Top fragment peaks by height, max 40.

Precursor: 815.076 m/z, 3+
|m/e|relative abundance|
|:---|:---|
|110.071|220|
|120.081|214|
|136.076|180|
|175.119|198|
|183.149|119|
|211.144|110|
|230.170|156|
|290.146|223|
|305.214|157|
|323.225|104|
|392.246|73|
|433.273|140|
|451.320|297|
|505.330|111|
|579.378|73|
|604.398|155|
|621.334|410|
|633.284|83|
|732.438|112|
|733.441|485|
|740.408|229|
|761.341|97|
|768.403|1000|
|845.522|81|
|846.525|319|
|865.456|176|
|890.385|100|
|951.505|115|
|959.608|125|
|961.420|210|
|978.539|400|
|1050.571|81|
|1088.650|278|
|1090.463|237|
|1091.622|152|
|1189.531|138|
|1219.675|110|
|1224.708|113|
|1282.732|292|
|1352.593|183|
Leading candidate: (tmtpro)-QMGFPLIYVEAEQVEDDR, confident, 99%
Modifications: a TMTpro tag on the N-terminus; Matched intensity: 59%; Taxon: Mus musculus; Observed mass: 2442.206 Da; Residues whose order the peaks leave open: M2-G3, V14-D16
Annotation:
120.081  immonium F
136.076  immonium Y
175.119  y1
183.149  int PL-CO
211.144  int PL
290.146  y2
305.214  whole tag
433.273  b1
621.334  b3
633.284  y5
740.408  a4
761.341  y6
768.403  b4
865.456  b5
890.385  y7
961.420  y8
978.539  b6
1090.463  y9
1091.622  b7
1189.531  y10
1352.593  y11
Probably co-isolated: (tmtpro)-SLVEIIEHGLVDEQQK(tmtpro), 3+, precursor 815.80. Ions: y1 451.320, b2 505.330, y2 579.378, b3 604.398, b4 733.441, b5 846.525, y5 951.505, b6 959.608, y6 1050.571, b7 1088.650, b9 1282.732

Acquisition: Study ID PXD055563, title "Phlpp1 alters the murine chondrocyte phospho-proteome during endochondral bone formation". The sample derives from Mus musculus. The sample: material: chondrocytes; extract: total protein (unenriched); fraction: 05. For digestion, trypsin was used. Run on Orbitrap Fusion Lumos.